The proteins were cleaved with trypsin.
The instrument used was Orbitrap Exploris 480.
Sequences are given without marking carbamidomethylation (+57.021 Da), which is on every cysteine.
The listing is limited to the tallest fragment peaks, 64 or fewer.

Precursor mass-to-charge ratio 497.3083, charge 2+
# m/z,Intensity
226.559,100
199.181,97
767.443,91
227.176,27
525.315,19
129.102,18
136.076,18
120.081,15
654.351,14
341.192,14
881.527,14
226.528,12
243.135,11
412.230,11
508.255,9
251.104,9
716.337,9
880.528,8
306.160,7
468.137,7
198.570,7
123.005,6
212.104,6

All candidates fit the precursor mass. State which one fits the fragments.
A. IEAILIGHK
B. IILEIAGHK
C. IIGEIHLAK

B = IILEIAGHK. Matching the b and y ions to the spectrum gives 3 for A, 7 for B and 3 for C.

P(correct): 0.99
Assigned peaks: 341.192: y3, 412.230: y4, 525.315: y5, 654.351: y6, 767.443: y7, 880.528: y8, 227.176: b2, 129.102: y1-H2O, 199.181: a2, 243.135: internal LE